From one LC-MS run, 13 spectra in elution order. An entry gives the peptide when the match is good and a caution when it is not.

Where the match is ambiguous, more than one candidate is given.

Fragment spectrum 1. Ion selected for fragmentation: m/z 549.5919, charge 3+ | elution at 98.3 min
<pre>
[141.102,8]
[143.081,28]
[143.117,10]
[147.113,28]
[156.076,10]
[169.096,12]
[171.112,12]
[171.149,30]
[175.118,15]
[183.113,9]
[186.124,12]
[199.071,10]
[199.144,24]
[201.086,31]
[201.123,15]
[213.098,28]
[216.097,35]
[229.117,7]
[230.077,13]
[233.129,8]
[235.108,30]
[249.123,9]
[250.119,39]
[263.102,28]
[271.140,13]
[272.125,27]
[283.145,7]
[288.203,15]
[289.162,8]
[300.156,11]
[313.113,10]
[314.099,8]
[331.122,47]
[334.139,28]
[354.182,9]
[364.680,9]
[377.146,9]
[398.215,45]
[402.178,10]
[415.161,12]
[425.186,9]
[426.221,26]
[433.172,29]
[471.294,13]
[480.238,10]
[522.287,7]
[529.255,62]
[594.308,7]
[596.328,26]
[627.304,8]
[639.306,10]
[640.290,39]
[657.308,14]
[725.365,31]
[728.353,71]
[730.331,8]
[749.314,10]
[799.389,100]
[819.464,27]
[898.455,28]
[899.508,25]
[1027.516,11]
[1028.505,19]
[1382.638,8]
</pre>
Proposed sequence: TNDFAAEVAAQMK[+57.0215]GH
Estimated probability: 75%
Assigned peaks:
143.081 AA internal
143.117 VA-CO internal
156.076 y1
171.112 VA internal
199.071 b2-NH3
201.086 AE internal
201.123 EV-CO internal
213.098 y2
216.097 b2
229.117 EV internal
230.077 ND internal
235.108 DF-CO internal
263.102 DF internal
271.140 AAQ internal
272.125 AAE internal
300.156 AEV internal
313.113 b3-H2O
314.099 b3-NH3
331.122 b3
334.139 DFA internal
364.680 y6^2+
377.146 NDF internal
398.215 y3
402.178 AAQM internal
529.255 y4
640.290 y5-NH3
657.308 y5
728.353 y6
749.314 b7
799.389 y7
898.455 y8
1027.516 y9

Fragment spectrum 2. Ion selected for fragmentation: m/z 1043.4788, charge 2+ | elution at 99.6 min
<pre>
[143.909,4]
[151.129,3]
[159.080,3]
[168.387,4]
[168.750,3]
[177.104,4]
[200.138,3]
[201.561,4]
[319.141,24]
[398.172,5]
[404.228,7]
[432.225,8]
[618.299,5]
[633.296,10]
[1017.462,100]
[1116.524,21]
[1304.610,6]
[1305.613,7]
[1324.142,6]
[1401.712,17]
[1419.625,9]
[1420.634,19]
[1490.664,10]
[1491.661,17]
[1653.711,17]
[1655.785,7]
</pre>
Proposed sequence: GFNIYADSTVPATDESQNR via the M+1 peak
Estimated probability: 90%
Bond coverage: 8 of 18 | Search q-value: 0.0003
Assigned peaks:
177.104 a2
319.141 b3
404.228 a4
432.225 b4
633.296 y5
1017.462 y9
1116.524 y10
1304.610 y12
1305.613 y12 isotope
1419.625 y13
1420.634 y13 isotope
1490.664 y14
1491.661 y14 isotope

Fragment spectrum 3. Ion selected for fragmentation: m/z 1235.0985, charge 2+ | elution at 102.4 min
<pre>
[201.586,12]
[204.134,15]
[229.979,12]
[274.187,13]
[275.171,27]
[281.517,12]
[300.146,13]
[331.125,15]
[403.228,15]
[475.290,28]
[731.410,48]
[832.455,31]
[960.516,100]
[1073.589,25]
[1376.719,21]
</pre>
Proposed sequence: SDGALGM[+15.9949]GGSSGSNSLLGATGAQSLAGK via the M+2 peak
Estimated probability: 90%
Bond coverage: 8 of 27 | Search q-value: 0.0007
Assigned peaks:
204.134 y2
275.171 y3
331.125 b4
475.290 y5
731.410 y8
832.455 y9
960.516 y11
1073.589 y12

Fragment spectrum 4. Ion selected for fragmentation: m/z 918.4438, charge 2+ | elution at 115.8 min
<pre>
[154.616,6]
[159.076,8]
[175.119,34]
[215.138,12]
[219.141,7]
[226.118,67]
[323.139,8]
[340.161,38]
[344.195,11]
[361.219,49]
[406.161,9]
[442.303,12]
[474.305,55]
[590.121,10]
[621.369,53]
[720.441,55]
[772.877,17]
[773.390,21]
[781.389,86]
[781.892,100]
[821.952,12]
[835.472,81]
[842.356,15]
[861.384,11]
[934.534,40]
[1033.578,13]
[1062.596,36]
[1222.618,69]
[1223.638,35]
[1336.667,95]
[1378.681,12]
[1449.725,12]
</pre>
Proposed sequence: SADPQNC[+57.0215]QVDVFLSVR via the M+1 peak
Estimated probability: 99%
Bond coverage: 12 of 15 | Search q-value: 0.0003
Assigned peaks:
159.076 b2
175.119 y1
226.118 PQ internal
340.161 PQN internal
344.195 y3-NH3
361.219 y3
474.305 y4
621.369 y5
720.441 y6
772.877 y13-NH3^2+
781.389 y13^2+
781.892 y13^2+ isotope
835.472 y7
934.534 y8
1062.596 y9
1222.618 y10
1336.667 y11

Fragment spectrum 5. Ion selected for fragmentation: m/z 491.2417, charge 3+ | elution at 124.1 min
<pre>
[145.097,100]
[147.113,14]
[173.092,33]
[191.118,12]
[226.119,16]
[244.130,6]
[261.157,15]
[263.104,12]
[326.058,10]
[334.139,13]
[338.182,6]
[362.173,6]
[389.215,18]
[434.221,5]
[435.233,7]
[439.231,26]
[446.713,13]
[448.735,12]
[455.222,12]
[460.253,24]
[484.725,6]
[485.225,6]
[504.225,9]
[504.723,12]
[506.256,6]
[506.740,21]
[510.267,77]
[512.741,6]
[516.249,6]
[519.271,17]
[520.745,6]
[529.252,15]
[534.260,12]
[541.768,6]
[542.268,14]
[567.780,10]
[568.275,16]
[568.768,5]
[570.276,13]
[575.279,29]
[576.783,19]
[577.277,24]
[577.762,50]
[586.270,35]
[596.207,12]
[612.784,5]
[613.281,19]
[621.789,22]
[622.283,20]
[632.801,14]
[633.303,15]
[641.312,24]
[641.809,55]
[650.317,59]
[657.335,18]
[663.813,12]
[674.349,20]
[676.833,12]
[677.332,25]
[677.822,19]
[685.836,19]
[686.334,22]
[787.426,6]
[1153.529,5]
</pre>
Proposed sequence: no peptide assigned

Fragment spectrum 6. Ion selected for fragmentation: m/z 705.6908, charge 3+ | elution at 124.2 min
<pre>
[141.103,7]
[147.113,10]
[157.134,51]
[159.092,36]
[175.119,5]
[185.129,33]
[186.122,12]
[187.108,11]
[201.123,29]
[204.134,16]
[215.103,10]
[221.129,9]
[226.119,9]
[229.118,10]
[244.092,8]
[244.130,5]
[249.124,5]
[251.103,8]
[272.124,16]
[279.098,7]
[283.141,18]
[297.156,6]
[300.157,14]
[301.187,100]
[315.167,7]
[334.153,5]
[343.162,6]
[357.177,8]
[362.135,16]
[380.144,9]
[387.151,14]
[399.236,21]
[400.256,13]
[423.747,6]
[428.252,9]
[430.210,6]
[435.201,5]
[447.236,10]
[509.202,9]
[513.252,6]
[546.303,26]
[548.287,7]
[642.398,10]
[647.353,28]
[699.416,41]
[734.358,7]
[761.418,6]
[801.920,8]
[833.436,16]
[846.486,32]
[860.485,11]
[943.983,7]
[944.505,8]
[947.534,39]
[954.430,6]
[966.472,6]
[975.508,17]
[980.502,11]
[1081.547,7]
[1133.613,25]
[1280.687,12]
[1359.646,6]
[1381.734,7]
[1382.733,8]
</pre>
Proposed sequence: LADGVDYTFWTFGGK[+57.0215]VPGK
Estimated probability: 75%
Assigned peaks:
147.113 y1
157.134 a2
159.092 Imm-W
185.129 b2
186.122 y2-H2O
187.108 y2-NH3
204.134 y2
215.103 VD internal
221.129 TF-CO internal
244.092 ADG internal
249.124 TF internal
251.103 DY-CO internal
272.124 DGV internal
279.098 DY internal
300.157 b3
301.187 y3
334.153 FW internal
343.162 ADGV internal
357.177 b4
362.135 DYT-H2O internal
380.144 DYT internal
387.151 DGVD internal
399.236 GGK[+57.0215]V internal
400.256 y4
423.747 y8^2+
435.201 TFW internal
447.236 FGGK[+57.0215] internal
642.398 y6
699.416 y7
846.486 y8
947.534 y9
1133.613 y10
1280.687 y11
1381.734 y12
1382.733 y12 isotope

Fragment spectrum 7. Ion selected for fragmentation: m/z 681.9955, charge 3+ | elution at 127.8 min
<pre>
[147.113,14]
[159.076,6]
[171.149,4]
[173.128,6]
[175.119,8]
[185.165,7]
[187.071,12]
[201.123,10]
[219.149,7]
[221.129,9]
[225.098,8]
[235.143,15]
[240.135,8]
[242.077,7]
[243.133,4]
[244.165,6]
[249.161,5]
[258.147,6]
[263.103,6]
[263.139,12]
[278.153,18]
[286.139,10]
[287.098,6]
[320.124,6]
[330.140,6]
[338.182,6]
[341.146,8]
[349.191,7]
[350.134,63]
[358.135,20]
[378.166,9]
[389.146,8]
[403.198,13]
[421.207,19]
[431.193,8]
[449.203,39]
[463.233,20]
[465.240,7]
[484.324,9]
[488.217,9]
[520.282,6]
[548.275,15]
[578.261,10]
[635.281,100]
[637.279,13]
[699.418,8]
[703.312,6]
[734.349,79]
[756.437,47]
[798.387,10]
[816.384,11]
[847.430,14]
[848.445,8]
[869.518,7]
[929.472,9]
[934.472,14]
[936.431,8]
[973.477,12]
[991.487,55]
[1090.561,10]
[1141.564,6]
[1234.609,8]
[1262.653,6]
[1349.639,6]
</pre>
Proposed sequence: ADYVVFN[+0.9840]GSVGSLVGDNAMK
Estimated probability: 98%
Bond coverage: 17 of 19 | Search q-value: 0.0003
Assigned peaks:
147.113 y1
159.076 a2
173.128 SL-CO internal
187.071 b2
201.123 SL internal
235.143 YV-CO internal
240.135 GSL-H2O internal
258.147 GSL internal
263.103 FN[+0.9840] internal
263.139 YV internal
278.153 y2
287.098 GDN internal
320.124 FN[+0.9840]G internal
349.191 y3
350.134 b3
358.135 GDNA internal
378.166 DYV internal
421.207 a4
431.193 b4-H2O
449.203 b4
463.233 y4
548.275 b5
578.261 y5
635.281 y6
734.349 y7
798.387 y16^2+
847.430 y8
934.472 y9
973.477 y10-H2O
991.487 y10
1090.561 y11
1234.609 y13
1349.639 y14

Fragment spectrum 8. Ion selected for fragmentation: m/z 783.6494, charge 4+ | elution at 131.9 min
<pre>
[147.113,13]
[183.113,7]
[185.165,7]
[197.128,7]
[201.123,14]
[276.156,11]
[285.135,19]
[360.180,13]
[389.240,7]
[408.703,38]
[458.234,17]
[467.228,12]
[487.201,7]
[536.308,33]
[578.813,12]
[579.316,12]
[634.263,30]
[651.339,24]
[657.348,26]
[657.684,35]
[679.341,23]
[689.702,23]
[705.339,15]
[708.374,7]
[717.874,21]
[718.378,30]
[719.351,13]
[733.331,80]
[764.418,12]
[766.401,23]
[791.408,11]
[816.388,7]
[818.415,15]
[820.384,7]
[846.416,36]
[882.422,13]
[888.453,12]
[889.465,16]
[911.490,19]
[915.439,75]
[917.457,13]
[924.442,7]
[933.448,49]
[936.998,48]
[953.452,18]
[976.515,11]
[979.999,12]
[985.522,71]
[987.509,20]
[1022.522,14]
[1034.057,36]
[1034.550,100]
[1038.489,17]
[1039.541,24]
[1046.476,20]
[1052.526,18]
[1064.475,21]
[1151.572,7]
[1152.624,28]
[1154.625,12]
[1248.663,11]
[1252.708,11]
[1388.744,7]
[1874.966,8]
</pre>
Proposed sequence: FHGYEVISMPPPSSGGVHVIQFLDFLEK via the M+1 peak
Estimated probability: 99%
Bond coverage: 18 of 27 | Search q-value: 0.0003
Assigned peaks:
147.113 y1
183.113 IS-H2O internal
201.123 IS internal
276.156 y2
285.135 b2
389.240 y3
467.228 b8^2+
536.308 y4
634.263 b5
651.339 y5
657.348 y18^3+
657.684 y18^3+ isotope
689.702 y19^3+
705.339 a6
733.331 b6
764.418 y6
818.415 a7
846.416 b7
911.490 y7
915.439 b8-H2O
933.448 b8
936.998 y17^2+
976.515 y18-H2O^2+
985.522 y18^2+
1022.522 y8-NH3
1034.057 y19^2+
1034.550 y19^2+ isotope
1039.541 y8
1046.476 b9-H2O
1152.624 y9
1388.744 y11

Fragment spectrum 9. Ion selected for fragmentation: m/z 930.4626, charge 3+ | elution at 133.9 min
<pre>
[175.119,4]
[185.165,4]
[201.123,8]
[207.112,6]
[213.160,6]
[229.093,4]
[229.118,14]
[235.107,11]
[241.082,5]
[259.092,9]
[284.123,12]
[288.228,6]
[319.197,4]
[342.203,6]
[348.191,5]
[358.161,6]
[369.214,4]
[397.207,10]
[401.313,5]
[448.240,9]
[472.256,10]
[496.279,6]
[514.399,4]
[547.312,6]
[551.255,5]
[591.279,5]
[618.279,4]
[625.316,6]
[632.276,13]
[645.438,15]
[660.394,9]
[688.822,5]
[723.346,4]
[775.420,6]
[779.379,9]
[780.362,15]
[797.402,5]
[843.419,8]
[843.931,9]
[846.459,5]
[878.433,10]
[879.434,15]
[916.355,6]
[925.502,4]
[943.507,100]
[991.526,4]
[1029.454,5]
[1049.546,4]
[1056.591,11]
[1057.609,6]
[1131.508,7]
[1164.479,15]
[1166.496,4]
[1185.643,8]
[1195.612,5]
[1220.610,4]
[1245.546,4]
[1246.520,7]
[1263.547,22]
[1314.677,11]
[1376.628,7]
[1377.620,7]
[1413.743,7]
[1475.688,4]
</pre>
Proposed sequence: AYIN[+0.9840]QGESGENVLVEEIPADLVETAK
Estimated probability: 75%
Other possibilities: AYINQ[+0.9840]GESGENVLVEEIPADLVETAK (confidence 20%)
The site of the modification is ambiguous.
Assigned peaks for the leading candidate:
185.165 VL-CO internal
201.123 y2-NH3
207.112 a2
213.160 VL internal
229.118 IN[+0.9840] internal
235.107 b2
241.082 EE-H2O internal
259.092 EE internal
284.123 PAD internal
319.197 y3
342.203 LVE internal
348.191 b3
358.161 VEE internal
397.207 IPAD internal
448.240 y4
472.256 y9^2+
496.279 PADLV internal
547.312 y5
591.279 b5
625.316 PADLVE internal
660.394 y6
775.420 y7
846.459 y8
925.502 y9-H2O
943.507 y9
1056.591 y10
1164.479 b11
1185.643 y11
1245.546 b12-H2O
1246.520 b12-NH3
1263.547 b12
1314.677 y12
1376.628 b13
1377.620 b13 isotope
1413.743 y13
1475.688 b14

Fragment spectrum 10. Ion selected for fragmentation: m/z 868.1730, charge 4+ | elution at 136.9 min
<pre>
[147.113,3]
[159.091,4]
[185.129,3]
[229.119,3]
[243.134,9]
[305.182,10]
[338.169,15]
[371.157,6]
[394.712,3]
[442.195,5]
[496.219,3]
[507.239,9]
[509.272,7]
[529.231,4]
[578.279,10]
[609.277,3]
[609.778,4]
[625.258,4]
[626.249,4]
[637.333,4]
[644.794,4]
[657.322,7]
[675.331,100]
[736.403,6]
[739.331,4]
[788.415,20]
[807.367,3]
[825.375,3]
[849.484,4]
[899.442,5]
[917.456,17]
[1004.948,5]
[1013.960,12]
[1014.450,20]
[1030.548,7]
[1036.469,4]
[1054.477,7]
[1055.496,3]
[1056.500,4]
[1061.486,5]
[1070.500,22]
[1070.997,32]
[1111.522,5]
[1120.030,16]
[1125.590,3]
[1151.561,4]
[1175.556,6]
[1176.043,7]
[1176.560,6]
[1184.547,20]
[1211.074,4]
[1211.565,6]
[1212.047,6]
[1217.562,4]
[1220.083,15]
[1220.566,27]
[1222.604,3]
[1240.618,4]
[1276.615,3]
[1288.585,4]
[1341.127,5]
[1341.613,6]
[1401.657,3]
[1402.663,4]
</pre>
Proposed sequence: EQTHESLTQYAIEETHELVEALELPASDASK via the M+1 peak
Estimated probability: 99%
Bond coverage: 19 of 30 | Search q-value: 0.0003
Assigned peaks:
147.113 y1
185.129 AI internal
229.119 VE internal
243.134 IE internal
305.182 y3
338.169 y7^2+
371.157 PASD internal
394.712 y8^2+
442.195 PASDA internal
496.219 b4
507.239 y5
578.279 y6
609.277 b10^2+
609.778 b10^2+ isotope
625.258 b5
644.794 b11^2+
657.322 y7-H2O
675.331 y7
788.415 y8
807.367 b7-H2O
825.375 b7
899.442 y9-H2O
917.456 y9
1004.948 b17-H2O^2+
1013.960 b17^2+
1030.548 y10
1036.469 b9-H2O
1054.477 b9
1055.496 b28^3+
1061.486 b18-H2O^2+
1070.500 b18^2+
1070.997 b18^2+ isotope
1111.522 b19-NH3^2+
1120.030 b19^2+
1175.556 b20-H2O^2+
1176.043 b20-NH3^2+
1184.547 b20^2+
1211.074 b21-H2O^2+
1211.565 b21-NH3^2+
1217.562 b10
1220.083 b21^2+
1276.615 b22^2+
1288.585 b11
1341.127 b23^2+
1401.657 b12
1402.663 b12 isotope

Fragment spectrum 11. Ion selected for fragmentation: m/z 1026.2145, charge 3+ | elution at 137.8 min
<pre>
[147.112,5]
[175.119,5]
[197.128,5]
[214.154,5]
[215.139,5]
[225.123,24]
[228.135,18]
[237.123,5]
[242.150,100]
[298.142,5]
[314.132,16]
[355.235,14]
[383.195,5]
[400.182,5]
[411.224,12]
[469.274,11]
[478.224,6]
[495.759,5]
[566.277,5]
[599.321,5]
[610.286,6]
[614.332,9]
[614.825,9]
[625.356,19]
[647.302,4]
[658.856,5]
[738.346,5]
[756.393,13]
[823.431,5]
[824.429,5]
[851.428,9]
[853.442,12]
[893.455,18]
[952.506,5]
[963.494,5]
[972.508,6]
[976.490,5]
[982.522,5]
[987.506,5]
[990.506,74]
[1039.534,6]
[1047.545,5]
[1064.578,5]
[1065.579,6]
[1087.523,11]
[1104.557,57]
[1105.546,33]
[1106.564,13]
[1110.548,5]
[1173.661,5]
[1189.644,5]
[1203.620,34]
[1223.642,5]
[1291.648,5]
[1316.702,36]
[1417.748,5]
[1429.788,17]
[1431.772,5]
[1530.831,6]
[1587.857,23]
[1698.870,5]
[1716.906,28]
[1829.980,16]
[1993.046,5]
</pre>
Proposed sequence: IQLNGDGGLLTYIEGTILVNPHMTITYK via the M+2 peak
Estimated probability: 95%
Bond coverage: 19 of 27 | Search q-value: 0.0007
Assigned peaks:
147.112 y1
197.128 LT-H2O internal
214.154 a2
215.139 LT internal
225.123 b2-NH3
228.135 LN internal
242.150 b2
355.235 b3
400.182 LNGD internal
411.224 y3
469.274 b4
495.759 y8^2+
625.356 y5
658.856 y11^2+
738.346 b8-NH3
756.393 y6
851.428 b9-NH3
893.455 y7
990.506 y8
1047.545 y18^2+
1064.578 b11-H2O
1065.579 b11-H2O isotope
1087.523 y9-NH3
1104.557 y9
1203.620 y10
1316.702 y11
1429.788 y12
1530.831 y13
1587.857 y14
1716.906 y15
1829.980 y16
1993.046 y17

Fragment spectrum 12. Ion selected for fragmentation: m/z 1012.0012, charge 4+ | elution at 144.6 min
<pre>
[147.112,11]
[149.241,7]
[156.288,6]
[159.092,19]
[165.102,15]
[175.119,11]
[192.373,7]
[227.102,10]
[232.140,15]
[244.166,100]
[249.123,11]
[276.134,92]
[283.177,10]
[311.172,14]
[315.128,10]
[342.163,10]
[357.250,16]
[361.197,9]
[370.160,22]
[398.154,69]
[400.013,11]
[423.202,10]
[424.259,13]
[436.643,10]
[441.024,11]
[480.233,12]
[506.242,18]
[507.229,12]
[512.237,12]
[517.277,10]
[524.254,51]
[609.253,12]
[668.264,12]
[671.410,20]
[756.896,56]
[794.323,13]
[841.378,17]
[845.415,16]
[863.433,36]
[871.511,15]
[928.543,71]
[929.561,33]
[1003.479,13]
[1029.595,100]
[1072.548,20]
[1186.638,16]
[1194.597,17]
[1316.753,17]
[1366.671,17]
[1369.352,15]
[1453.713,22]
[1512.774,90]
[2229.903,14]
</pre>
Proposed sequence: FQFTPELGDNSQM[+15.9949]TFQTGGDSPGGVISSITGTVSNLLPK via the M+1 peak
Estimated probability: 45%
Other possibilities: FQFTPELGDNSQMTFQTGGDTPGGVISSITGTVSNLLPK via the M+3 peak (confidence 40%)
The fragments do not clearly separate these candidates.
Assigned peaks for the leading candidate:
147.112 y1
227.102 PE internal
244.166 y2
249.123 FT internal
276.134 b2
311.172 PGGV internal
357.250 y3
423.202 b3
506.242 b4-H2O
507.229 b4-NH3
512.237 PELGD internal
524.254 b4
671.410 y6
845.415 b7-H2O
863.433 b7
928.543 y9
1029.595 y10
1316.753 y13

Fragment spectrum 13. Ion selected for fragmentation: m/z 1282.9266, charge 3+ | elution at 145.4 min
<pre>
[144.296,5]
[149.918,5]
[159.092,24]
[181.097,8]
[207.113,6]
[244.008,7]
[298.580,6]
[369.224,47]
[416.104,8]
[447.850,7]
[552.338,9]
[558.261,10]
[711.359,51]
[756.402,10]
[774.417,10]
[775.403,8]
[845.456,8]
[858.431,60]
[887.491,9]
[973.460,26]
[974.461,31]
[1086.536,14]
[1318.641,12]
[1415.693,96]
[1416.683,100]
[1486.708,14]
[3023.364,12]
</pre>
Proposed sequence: SFTPDLIISNNDFSEAYEEWAPTMIDFPMNPPR via the M+2 peak
Estimated probability: 85%
Bond coverage: 10 of 32 | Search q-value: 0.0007
Assigned peaks:
159.092 Imm-W
207.113 a2
369.224 y3
552.338 PDLII internal
558.261 PTMID internal
711.359 y6
756.402 b7-H2O
774.417 b7
858.431 y7
887.491 b8
973.460 y8
974.461 y8 isotope
1086.536 y9
1318.641 y11
1415.693 y12
1486.708 y13

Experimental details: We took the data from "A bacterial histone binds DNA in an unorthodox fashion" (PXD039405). Cleaved with trypsin. How were the ions fragmented? By HCD.